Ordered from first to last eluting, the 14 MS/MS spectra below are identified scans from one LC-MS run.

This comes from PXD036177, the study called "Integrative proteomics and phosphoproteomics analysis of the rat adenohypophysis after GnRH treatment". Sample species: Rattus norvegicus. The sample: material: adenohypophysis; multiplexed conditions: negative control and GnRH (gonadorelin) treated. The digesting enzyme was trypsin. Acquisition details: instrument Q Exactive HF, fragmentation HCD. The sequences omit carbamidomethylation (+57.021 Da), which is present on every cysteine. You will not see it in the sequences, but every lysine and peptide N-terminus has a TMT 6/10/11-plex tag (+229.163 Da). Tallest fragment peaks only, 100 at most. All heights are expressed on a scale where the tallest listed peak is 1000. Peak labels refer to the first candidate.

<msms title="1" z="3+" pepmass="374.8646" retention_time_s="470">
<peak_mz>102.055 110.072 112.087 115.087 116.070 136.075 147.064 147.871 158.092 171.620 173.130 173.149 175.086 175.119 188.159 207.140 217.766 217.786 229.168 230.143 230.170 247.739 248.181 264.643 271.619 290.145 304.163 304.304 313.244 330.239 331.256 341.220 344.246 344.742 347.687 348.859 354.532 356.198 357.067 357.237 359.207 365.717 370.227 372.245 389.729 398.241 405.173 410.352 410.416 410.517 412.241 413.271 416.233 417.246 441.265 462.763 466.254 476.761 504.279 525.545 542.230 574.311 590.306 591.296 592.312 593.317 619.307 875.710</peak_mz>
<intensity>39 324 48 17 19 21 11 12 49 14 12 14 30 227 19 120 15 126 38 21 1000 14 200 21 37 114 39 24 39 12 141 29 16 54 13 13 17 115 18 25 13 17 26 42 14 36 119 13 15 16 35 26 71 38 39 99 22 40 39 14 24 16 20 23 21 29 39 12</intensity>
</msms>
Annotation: [(175.12, "y1"), (304.16, "y2"), (417.25, "y3"), (504.28, "y4"), (619.31, "b4"), (158.09, "y1-NH3"), (370.23, "b2-CH4SO"), (441.27, "b3-CH4SO"), (102.06, "Imm-E"), (112.09, "Imm-R-NH3"), (230.17, "intact tag")]
Sequence: M(+15.99)GANSLER (90%)
Monoisotopic mass: 1121.5702 Da; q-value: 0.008; Order taken from the database: M1-N4

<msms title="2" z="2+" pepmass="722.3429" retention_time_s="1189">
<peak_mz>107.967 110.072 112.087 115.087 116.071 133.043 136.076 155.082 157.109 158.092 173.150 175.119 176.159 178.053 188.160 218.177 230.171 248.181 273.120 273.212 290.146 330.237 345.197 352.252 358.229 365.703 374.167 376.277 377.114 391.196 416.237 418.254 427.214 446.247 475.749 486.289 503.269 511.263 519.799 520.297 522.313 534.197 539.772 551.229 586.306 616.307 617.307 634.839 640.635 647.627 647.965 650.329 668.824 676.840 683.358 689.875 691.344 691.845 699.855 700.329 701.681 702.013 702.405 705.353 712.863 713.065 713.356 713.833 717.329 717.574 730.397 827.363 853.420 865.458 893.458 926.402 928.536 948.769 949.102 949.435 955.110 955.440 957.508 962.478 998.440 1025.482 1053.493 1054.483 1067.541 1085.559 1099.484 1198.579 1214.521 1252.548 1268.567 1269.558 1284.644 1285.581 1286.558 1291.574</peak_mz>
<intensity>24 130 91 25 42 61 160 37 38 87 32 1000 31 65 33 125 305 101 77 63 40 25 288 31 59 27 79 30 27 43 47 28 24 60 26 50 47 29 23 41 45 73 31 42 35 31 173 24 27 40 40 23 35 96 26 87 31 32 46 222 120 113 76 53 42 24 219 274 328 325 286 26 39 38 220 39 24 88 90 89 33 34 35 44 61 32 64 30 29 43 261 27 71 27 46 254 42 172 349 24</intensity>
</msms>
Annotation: [(175.12, "y1"), (290.15, "y2"), (391.20, "y3"), (551.23, "y4"), (827.36, "y6"), (998.44, "y8"), (1099.48, "y9"), (345.20, "b1"), (446.25, "b2"), (503.27, "b3"), (617.31, "b4"), (730.40, "b5"), (893.46, "b6"), (1053.49, "b7"), (1269.56, "b9"), (157.11, "y1-H2O"), (158.09, "y1-NH3"), (273.12, "y2-NH3"), (374.17, "y3-NH3"), (534.20, "y4-NH3"), (713.36, "b5-NH3"), (1252.55, "b9-NH3"), (418.25, "a2"), (702.41, "a5"), (865.46, "a6"), (713.83, "prec-NH3²⁺"), (377.11, "int CTD"), (112.09, "Imm-R-NH3"), (133.04, "Imm-C(cam)"), (136.08, "Imm-Y"), (230.17, "intact tag")]
Sequence: DTGNLYCTDR (99%)
Monoisotopic mass: 1442.6663 Da; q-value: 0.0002; Order taken from the database: none

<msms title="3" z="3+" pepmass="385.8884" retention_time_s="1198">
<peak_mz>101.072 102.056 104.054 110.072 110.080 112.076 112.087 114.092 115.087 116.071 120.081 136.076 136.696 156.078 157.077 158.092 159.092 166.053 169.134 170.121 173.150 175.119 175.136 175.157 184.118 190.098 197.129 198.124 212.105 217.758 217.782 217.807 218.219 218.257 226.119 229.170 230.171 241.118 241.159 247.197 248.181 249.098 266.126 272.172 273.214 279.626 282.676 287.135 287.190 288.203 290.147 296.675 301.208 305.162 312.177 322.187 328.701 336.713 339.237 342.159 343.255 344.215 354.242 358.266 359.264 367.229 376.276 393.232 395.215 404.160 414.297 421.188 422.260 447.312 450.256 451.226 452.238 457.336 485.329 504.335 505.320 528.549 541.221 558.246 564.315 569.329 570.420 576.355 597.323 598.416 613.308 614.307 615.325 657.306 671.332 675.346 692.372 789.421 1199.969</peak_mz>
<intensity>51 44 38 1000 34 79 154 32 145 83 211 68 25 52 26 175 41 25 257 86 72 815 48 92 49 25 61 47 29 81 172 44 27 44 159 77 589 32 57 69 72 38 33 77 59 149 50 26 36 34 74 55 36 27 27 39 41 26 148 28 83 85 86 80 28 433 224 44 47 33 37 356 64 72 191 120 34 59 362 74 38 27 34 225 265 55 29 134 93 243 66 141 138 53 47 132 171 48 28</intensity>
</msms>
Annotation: [(175.12, "y1"), (451.23, "y3"), (226.12, "y3²⁺"), (564.32, "y4"), (692.37, "y5"), (789.42, "y6"), (395.22, "y6²⁺"), (367.23, "b1"), (184.12, "b1²⁺"), (296.68, "b3²⁺"), (158.09, "y1-NH3"), (287.14, "y2-NH3"), (675.35, "y5-NH3"), (344.22, "b4-H2O²⁺"), (339.24, "a1"), (101.07, "Imm-Q"), (102.06, "Imm-E"), (110.07, "Imm-H"), (112.09, "Imm-R-NH3"), (120.08, "Imm-F"), (230.17, "intact tag")]
Sequence: HPQLFER (98%)
Monoisotopic mass: 1154.6399 Da; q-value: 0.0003; Order taken from the database: F5-E6

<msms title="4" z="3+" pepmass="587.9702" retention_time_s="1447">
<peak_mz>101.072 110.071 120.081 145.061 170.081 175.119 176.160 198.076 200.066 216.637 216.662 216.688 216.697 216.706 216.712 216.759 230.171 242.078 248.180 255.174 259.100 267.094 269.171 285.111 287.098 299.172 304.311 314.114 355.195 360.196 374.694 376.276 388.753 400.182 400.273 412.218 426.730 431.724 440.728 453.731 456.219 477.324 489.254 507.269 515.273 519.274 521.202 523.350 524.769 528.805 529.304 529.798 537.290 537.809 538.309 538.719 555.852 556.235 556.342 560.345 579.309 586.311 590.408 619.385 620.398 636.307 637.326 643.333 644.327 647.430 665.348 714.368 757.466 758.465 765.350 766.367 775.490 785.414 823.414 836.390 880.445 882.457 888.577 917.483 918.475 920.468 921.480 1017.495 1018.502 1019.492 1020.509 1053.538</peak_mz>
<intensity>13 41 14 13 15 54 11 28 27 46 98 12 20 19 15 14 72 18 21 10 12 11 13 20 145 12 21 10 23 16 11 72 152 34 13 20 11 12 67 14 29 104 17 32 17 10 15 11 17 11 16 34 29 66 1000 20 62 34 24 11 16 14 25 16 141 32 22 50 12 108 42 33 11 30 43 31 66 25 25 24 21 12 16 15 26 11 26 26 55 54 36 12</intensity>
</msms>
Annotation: [(175.12, "y1"), (515.27, "y4"), (586.31, "y5"), (643.33, "y6"), (714.37, "y7"), (785.41, "y8"), (882.46, "y9"), (400.27, "b2"), (269.17, "b3²⁺"), (355.20, "b5²⁺"), (412.22, "b7²⁺"), (880.45, "b8"), (440.73, "b8²⁺"), (489.25, "b9²⁺"), (524.77, "b10²⁺"), (431.72, "b8-H2O²⁺"), (110.07, "Imm-H"), (230.17, "intact tag")]
Sequence: GLHGDGGGPAAGAGPWR (90%)
Monoisotopic mass: 1760.8910 Da; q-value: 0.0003; Order taken from the database: G1-L2, G4-D5, G14-W16

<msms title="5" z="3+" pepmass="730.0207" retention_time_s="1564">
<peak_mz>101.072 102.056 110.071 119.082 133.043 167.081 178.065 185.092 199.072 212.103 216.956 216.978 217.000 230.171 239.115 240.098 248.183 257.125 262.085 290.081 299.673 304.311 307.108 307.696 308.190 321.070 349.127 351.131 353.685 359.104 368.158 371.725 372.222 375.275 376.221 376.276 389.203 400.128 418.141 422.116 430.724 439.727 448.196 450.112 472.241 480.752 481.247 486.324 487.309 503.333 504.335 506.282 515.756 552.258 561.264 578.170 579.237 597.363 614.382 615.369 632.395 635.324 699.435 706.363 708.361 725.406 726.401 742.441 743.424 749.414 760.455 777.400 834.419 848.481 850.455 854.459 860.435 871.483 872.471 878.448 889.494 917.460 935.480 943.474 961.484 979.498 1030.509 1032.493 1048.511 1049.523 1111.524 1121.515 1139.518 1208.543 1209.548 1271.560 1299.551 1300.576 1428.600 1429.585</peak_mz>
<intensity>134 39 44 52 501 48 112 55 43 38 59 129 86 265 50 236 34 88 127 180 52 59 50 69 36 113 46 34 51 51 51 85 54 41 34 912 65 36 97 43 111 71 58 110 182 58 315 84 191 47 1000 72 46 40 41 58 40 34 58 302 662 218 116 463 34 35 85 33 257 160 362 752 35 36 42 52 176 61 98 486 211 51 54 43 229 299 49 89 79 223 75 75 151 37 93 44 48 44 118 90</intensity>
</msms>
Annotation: [(376.28, "y1"), (504.34, "y2"), (632.40, "y3"), (760.46, "y4"), (889.49, "y5"), (1049.52, "y6"), (1209.55, "y7"), (506.28, "b2"), (635.32, "b3"), (706.36, "b4"), (777.40, "b5"), (878.45, "b6"), (979.50, "b7"), (1139.52, "b8"), (1299.55, "b9"), (1428.60, "b10"), (486.32, "y2-H2O"), (487.31, "y2-NH3"), (614.38, "y3-H2O"), (615.37, "y3-NH3"), (308.19, "y3-NH3²⁺"), (742.44, "y4-H2O"), (743.42, "y4-NH3"), (871.48, "y5-H2O"), (872.47, "y5-NH3"), (1032.49, "y6-NH3"), (860.44, "b6-H2O"), (961.48, "b7-H2O"), (1121.52, "b8-H2O"), (850.46, "a6"), (1111.52, "a8"), (1271.56, "a9"), (257.13, "int QQ"), (262.09, "int TC"), (290.08, "int CE"), (321.07, "int CC"), (400.13, "int CEQ-H2O"), (418.14, "int CEQ"), (422.12, "int TCC"), (450.11, "int CCE"), (578.17, "int CCEQ"), (101.07, "Imm-Q"), (102.06, "Imm-E"), (133.04, "Imm-C(cam)"), (230.17, "intact tag")]
Sequence: FEEAATTCCEQQQK (99%)
Monoisotopic mass: 2187.0342 Da; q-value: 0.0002; Order taken from the database: F1-E2

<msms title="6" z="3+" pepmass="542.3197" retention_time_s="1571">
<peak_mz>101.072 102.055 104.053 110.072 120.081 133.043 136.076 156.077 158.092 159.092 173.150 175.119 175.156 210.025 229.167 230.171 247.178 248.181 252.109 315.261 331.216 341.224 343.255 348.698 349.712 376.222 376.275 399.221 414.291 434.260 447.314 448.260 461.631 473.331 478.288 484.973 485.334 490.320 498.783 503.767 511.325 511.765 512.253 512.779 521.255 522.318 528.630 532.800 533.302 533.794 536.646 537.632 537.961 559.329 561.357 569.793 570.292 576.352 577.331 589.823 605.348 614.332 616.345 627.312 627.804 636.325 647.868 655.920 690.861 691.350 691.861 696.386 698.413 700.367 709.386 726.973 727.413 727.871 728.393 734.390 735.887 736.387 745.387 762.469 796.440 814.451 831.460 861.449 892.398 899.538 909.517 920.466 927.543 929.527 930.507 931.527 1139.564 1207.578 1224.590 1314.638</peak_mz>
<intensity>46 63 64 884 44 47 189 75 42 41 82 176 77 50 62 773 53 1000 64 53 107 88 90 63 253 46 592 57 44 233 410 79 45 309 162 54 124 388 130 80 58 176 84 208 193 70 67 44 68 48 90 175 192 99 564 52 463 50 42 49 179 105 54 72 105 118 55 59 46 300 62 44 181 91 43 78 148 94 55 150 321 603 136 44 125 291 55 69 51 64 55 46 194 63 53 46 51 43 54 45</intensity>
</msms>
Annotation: [(376.28, "y1"), (447.31, "y2"), (561.36, "y3"), (698.41, "y4"), (349.71, "y4²⁺"), (647.87, "y10²⁺"), (331.22, "b1"), (614.33, "b4"), (727.41, "b5"), (814.45, "b6"), (927.54, "b7"), (532.80, "b8²⁺"), (589.82, "b9²⁺"), (796.44, "b6-H2O"), (909.52, "b7-H2O"), (616.35, "b10-H2O²⁺"), (899.54, "a7"), (536.65, "prec-NH3³⁺"), (102.06, "Imm-E"), (110.07, "Imm-H"), (230.17, "intact tag")]
Sequence: TPEGLSLHNAK (99%)
Monoisotopic mass: 1623.9350 Da; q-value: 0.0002; Order taken from the database: P2-G4

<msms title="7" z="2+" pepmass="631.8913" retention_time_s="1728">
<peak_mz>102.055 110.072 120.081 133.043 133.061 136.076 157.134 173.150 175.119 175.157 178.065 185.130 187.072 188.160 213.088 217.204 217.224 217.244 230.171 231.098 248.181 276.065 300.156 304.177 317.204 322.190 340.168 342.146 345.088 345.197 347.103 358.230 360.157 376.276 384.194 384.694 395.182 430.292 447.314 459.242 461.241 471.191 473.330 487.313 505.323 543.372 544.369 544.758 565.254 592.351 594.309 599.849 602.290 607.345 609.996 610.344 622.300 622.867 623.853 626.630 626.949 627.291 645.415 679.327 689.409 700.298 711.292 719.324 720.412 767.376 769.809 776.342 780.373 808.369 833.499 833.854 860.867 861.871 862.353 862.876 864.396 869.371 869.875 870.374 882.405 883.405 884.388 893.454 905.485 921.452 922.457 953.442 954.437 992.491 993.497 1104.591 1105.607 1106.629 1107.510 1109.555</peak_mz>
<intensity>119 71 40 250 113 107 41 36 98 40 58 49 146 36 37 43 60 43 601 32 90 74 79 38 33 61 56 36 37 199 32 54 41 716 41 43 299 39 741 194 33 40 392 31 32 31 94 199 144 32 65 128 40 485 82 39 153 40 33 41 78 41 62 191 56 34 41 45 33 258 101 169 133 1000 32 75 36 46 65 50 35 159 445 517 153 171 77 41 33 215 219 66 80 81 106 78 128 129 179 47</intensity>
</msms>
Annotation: [(376.28, "y1"), (505.32, "y2"), (592.35, "y3"), (720.41, "y4"), (833.50, "y5"), (317.20, "b1"), (430.29, "b2"), (543.37, "b3"), (487.31, "y2-H2O"), (102.06, "Imm-E"), (230.17, "intact tag")]
Sequence: SLLQSEK (90%)
Monoisotopic mass: 1261.7647 Da; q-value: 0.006; Order taken from the database: none

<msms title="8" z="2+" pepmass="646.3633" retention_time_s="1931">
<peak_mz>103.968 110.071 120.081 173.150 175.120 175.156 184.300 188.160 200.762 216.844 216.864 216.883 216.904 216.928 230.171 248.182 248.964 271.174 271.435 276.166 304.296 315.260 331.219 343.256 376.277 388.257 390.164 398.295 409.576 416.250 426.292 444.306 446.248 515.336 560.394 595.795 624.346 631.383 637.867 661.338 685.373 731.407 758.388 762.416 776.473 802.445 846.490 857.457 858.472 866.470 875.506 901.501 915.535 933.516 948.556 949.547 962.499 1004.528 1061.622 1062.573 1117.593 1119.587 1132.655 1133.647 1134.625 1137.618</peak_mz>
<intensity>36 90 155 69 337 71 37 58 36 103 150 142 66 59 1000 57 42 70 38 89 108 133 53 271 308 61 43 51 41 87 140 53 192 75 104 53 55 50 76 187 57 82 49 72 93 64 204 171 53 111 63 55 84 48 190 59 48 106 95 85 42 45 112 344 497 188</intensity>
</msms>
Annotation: [(175.12, "y1"), (631.38, "y5"), (846.49, "y8"), (331.22, "b1"), (446.25, "b2"), (661.34, "b5"), (758.39, "b6"), (857.46, "b7"), (1004.53, "b8"), (1117.59, "b9"), (271.17, "y2-NH3"), (120.08, "Imm-F"), (230.17, "intact tag")]
Sequence: TDGSAPVFIR (98%)
Monoisotopic mass: 1290.7135 Da; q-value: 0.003; Order taken from the database: G3-A5

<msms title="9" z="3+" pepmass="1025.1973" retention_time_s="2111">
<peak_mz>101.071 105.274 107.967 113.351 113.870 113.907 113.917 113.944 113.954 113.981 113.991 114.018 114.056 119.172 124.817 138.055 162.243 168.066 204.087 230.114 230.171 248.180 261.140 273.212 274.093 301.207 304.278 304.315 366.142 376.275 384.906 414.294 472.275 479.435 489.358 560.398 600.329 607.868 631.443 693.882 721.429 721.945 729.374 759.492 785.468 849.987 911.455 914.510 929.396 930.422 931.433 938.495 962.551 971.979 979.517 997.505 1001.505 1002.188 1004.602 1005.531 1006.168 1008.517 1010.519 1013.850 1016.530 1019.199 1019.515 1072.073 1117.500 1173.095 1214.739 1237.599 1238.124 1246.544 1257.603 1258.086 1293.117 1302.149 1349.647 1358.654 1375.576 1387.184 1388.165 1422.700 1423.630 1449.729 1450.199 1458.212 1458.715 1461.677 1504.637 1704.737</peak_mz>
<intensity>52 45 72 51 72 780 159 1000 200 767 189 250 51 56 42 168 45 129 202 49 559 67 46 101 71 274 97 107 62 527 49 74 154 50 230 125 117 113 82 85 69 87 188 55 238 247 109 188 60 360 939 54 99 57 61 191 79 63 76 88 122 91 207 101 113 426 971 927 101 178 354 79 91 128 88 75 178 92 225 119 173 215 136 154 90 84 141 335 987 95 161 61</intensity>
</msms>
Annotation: [(376.28, "y1"), (489.36, "y2"), (560.40, "y3"), (631.44, "y4"), (759.49, "y5"), (1004.60, "y8"), (1214.74, "y10"), (607.87, "y10²⁺"), (721.43, "y12²⁺"), (785.47, "y13²⁺"), (849.99, "y14²⁺"), (914.51, "y15²⁺"), (1072.07, "y17²⁺"), (1173.10, "y19²⁺"), (1358.65, "y22²⁺"), (1387.18, "y23²⁺"), (301.21, "b1"), (472.28, "b3"), (600.33, "b4"), (729.37, "b5"), (931.43, "b7"), (1117.50, "b8"), (1246.54, "b9"), (1375.58, "b10"), (1504.64, "b11"), (930.42, "b14²⁺"), (1257.60, "b21²⁺"), (1293.12, "b22²⁺"), (1349.65, "b23²⁺"), (273.21, "a1"), (1019.20, "prec-H2O³⁺"), (1019.52, "prec-NH3³⁺"), (230.11, "int TQ"), (101.07, "Imm-Q"), (230.17, "intact tag")]
Sequence: AGNQESDWEEEQARPLGSTQAALK (99%)
Monoisotopic mass: 3072.5518 Da; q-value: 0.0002; Order taken from the database: S6-D7, A13-R14, P15-L16, G17-T19

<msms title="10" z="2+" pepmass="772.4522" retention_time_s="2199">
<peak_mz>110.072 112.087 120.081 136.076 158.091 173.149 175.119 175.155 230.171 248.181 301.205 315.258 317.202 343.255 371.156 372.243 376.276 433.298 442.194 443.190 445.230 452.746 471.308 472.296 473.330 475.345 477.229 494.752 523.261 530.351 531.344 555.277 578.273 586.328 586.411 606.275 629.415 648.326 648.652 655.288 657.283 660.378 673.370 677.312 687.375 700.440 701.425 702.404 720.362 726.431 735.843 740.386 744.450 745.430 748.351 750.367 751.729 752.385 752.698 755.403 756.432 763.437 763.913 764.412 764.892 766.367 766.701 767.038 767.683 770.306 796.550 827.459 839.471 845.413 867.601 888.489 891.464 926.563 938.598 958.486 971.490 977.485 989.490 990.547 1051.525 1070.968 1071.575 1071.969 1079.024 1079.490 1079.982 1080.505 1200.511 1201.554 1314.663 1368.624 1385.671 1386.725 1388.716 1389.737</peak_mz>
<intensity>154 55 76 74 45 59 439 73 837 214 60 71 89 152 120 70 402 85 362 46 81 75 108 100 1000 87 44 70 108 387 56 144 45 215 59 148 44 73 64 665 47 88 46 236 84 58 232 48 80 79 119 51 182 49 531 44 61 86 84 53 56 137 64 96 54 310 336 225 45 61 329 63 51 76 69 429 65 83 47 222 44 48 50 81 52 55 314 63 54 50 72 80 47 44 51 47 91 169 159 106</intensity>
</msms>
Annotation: [(376.28, "y1"), (473.33, "y2"), (586.41, "y3"), (796.55, "y5"), (317.20, "b1"), (477.23, "b2"), (606.28, "b3"), (677.31, "b4"), (748.35, "b5"), (845.41, "b6"), (958.49, "b7"), (1071.58, "b8"), (763.44, "prec-H2O²⁺"), (230.17, "intact tag")]
Sequence: SCEAAPLLPK (99%)
Monoisotopic mass: 1542.8845 Da; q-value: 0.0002; Order taken from the database: none

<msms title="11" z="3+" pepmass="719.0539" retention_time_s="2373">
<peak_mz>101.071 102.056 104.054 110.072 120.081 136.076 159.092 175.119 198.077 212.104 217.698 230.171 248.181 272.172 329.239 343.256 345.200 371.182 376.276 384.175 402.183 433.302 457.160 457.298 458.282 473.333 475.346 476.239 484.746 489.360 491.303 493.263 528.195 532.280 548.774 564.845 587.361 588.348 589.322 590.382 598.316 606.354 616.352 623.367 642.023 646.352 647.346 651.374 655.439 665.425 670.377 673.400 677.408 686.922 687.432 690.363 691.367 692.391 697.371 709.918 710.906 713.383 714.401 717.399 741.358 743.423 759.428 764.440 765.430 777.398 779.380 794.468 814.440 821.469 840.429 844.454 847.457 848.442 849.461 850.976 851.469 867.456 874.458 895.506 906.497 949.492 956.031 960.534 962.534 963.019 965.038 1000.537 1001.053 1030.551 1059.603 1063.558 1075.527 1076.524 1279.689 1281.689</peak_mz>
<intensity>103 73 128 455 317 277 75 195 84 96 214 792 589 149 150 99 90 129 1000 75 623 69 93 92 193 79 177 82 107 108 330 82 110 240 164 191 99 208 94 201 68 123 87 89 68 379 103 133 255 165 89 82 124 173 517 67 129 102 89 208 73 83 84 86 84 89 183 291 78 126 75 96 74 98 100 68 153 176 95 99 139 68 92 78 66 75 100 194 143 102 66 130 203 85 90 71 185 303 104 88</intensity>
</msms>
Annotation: [(175.12, "y1"), (272.17, "y2"), (623.37, "y5"), (847.46, "y7"), (960.53, "y8"), (1059.60, "y9"), (329.24, "b1"), (741.36, "b4"), (371.18, "b4²⁺"), (840.43, "b5"), (484.75, "b6²⁺"), (548.77, "b7²⁺"), (598.32, "b8²⁺"), (476.24, "b6-NH3²⁺"), (814.44, "b12-H2O²⁺"), (713.38, "prec-NH3³⁺"), (101.07, "Imm-Q"), (110.07, "Imm-H"), (230.17, "intact tag")]
Sequence: VHCDVQQVLSHLTHPR (90%)
Monoisotopic mass: 2154.1319 Da; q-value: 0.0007; Order taken from the database: H2-D4, S10-H11, L12-H14

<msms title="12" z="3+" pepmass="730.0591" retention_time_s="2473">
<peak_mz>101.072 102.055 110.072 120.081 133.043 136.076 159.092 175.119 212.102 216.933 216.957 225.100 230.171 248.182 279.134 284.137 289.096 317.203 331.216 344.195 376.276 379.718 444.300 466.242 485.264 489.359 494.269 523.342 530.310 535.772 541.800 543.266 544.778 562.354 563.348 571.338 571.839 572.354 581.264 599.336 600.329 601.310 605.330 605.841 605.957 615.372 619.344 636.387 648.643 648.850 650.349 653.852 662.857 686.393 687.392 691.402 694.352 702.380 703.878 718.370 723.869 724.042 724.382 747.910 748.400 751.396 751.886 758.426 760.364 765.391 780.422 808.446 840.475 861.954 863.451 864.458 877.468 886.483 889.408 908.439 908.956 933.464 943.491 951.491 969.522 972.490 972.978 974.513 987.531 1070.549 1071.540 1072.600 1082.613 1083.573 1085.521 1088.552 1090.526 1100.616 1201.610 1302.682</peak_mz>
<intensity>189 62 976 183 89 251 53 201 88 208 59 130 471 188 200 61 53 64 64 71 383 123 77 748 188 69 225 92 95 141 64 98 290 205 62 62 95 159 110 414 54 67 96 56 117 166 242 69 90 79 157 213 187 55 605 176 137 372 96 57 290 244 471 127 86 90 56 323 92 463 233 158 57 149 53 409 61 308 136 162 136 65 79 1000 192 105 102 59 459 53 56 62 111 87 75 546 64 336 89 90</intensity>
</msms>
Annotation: [(175.12, "y1"), (466.24, "y4"), (581.26, "y5"), (694.35, "y6"), (765.39, "y7"), (864.46, "y8"), (951.49, "y9"), (1088.55, "y10"), (544.78, "y10²⁺"), (1302.68, "y12"), (751.40, "y14²⁺"), (331.22, "b1"), (444.30, "b2"), (687.39, "b4"), (758.43, "b5"), (886.48, "b6"), (987.53, "b7"), (1100.62, "b8"), (619.34, "b9²⁺"), (662.86, "b10²⁺"), (747.91, "b12²⁺"), (535.77, "y10-H2O²⁺"), (969.52, "b7-H2O"), (1082.61, "b8-H2O"), (653.85, "b10-H2O²⁺"), (703.88, "b11-NH3²⁺"), (724.38, "prec-NH3³⁺"), (225.10, "int HS"), (101.07, "Imm-Q"), (110.07, "Imm-H"), (120.08, "Imm-F"), (230.17, "intact tag")]
Sequence: TLQDAQTLHSVAIDSGFR (99%)
Monoisotopic mass: 2187.1487 Da; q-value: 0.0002; Order taken from the database: Q3-D4, S15-F17

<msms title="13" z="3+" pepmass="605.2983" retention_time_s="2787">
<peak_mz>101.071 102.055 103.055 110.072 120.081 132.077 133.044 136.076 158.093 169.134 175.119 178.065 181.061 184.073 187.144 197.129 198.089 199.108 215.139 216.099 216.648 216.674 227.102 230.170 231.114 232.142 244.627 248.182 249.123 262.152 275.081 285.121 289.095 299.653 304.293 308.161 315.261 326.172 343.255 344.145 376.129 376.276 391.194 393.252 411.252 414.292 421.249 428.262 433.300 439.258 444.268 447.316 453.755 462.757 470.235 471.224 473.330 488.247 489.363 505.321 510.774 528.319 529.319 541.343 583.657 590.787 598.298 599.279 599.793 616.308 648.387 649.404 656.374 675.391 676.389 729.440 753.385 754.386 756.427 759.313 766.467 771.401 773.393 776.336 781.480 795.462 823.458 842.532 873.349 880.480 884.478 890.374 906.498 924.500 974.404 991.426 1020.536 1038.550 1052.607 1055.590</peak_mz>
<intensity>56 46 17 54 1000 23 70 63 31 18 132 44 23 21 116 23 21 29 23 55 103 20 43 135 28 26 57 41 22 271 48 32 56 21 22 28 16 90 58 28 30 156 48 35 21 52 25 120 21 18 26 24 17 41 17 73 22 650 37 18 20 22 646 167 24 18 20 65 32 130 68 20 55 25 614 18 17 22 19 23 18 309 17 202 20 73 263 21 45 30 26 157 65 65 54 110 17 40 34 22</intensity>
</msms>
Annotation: [(175.12, "y1"), (262.15, "y2"), (391.19, "y3"), (488.25, "y4"), (244.63, "y4²⁺"), (616.31, "y5"), (776.34, "y6"), (890.37, "y7"), (991.43, "y8"), (343.26, "b1"), (414.29, "b2"), (529.32, "b3"), (676.39, "b4"), (823.46, "b5"), (924.50, "b6"), (1038.55, "b7"), (158.09, "y1-NH3"), (470.24, "y4-H2O"), (471.22, "y4-NH3"), (598.30, "y5-H2O"), (599.28, "y5-NH3"), (299.65, "y5-H2O²⁺"), (759.31, "y6-NH3"), (873.35, "y7-NH3"), (974.40, "y8-NH3"), (906.50, "b6-H2O"), (1020.54, "b7-H2O"), (315.26, "a1"), (795.46, "a5"), (198.09, "int TN-H2O"), (199.11, "int PE-CO"), (216.10, "int TN"), (227.10, "int PE"), (231.11, "int FT-H2O"), (249.12, "int FT"), (275.08, "int NC"), (289.10, "int CQ"), (376.13, "int TNC"), (101.07, "Imm-Q"), (102.06, "Imm-E"), (120.08, "Imm-F"), (133.04, "Imm-C(cam)"), (230.17, "intact tag")]
Sequence: LADFFTNCQPESR (99%)
Monoisotopic mass: 1812.8668 Da; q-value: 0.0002; Order taken from the database: none

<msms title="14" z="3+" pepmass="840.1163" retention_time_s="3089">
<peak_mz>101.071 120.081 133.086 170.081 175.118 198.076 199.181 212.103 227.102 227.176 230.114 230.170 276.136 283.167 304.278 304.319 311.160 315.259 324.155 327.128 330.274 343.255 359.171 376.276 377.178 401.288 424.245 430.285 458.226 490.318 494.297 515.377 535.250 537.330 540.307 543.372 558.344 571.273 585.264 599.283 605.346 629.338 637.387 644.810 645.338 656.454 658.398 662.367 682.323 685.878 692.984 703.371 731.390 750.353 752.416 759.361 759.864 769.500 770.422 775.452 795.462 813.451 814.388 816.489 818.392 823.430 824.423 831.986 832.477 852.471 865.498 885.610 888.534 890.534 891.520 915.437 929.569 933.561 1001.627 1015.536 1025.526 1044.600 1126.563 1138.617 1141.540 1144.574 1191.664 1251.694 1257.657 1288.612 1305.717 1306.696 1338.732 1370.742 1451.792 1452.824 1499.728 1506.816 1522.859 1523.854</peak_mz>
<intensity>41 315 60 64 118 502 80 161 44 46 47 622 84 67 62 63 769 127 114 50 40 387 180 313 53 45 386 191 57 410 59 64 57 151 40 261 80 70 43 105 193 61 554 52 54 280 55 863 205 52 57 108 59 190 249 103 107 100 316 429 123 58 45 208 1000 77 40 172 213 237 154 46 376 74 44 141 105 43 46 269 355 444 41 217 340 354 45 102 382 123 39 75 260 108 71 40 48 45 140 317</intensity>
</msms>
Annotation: [(376.28, "y1"), (490.32, "y2"), (605.35, "y3"), (662.37, "y4"), (775.45, "y5"), (888.53, "y6"), (1001.63, "y7"), (540.31, "b2"), (703.37, "b3"), (818.39, "b4"), (915.44, "b5"), (1141.54, "b7"), (1288.61, "b8"), (645.34, "y4-NH3"), (324.16, "int PPE"), (599.28, "int PPEFQ"), (101.07, "Imm-Q"), (120.08, "Imm-F"), (230.17, "intact tag")]
Sequence: FYYDPPEFQTIIIGDNK (99%)
Monoisotopic mass: 2517.3197 Da; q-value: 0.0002; Order taken from the database: F1-Y2, P6-E7, Q9-T10